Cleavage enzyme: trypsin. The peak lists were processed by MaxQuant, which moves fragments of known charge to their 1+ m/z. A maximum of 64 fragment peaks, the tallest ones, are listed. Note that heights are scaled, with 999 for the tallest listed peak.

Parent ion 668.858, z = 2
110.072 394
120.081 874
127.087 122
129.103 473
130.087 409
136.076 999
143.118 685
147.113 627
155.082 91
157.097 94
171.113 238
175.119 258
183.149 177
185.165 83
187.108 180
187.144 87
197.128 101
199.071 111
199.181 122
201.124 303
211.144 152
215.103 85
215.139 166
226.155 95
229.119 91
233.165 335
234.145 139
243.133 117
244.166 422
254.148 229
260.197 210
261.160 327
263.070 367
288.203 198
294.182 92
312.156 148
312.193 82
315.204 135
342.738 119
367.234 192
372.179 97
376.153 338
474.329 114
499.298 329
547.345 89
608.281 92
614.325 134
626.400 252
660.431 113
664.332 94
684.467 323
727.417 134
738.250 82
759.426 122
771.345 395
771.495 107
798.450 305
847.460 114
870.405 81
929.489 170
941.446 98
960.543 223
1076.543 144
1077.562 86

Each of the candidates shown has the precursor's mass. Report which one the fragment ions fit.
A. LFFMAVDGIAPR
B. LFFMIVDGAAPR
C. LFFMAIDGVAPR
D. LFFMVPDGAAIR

Choose C, LFFMAIDGVAPR. Ion matches (b and y): 6 for A, 5 for B, 8 for C and 6 for D.

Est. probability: 0.99
Assigned peaks: 120.08 -> immonium F, 175.12 -> y1, 233.17 -> a2, 261.16 -> b2, 499.30 -> y5, 614.33 -> y6, 727.42 -> y7, 798.45 -> y8, 929.49 -> y9, 1076.54 -> y10